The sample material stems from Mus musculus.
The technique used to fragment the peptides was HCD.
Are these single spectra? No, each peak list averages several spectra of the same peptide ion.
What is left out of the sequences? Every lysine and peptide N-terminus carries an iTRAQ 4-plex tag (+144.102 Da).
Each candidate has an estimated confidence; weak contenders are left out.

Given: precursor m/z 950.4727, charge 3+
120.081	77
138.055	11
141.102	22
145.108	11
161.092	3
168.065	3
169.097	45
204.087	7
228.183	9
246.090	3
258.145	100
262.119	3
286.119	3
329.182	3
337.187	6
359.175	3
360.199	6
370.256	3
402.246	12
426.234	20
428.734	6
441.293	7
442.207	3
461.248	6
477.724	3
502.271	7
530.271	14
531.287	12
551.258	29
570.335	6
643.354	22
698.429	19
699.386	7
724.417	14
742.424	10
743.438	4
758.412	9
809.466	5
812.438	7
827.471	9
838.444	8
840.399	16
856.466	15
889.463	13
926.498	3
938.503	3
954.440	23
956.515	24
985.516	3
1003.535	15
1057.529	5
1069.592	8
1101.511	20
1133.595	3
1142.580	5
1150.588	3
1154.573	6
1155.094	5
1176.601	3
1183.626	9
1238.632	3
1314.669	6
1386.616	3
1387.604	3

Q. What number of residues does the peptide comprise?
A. Residue count: 24.

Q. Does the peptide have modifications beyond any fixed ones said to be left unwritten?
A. Modified: yes (phosphorylation on S5).

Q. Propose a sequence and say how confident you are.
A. SAGTS[Phospho]LVNFFSSLMNLEEKPAPAA (secure, 98%)

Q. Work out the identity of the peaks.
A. {"y2": 161.09, "y3": 258.15, "y4": 329.18, "y5": 426.23, "y6": 698.43, "y7": 827.47, "y8": 956.52, "y9": 1069.59, "y11": 1314.67, "b3": 360.20, "b4": 461.25, "b7": 840.40, "b8": 954.44, "b9": 1101.51, "y7-H2O": 809.47, "y8-H2O": 938.50, "b5-H3PO4": 530.27, "b6-H3PO4": 643.35, "b7-H3PO4": 742.42, "b8-H3PO4": 856.47, "b9-H3PO4": 1003.54, "b10-H3PO4": 1150.59, "int PA-CO": 141.10, "int PA": 169.10, "int MN": 246.09, "int NF": 262.12, "int PAPA": 337.19, "int LMN": 359.18, "int KP": 370.26, "int EK": 402.25, "int KPA": 441.29, "int EEK": 531.29, "int EKPA": 570.34, "immonium F": 120.08, "cleaved tag": 145.11, "b7-H3PO4 iso1": 743.44}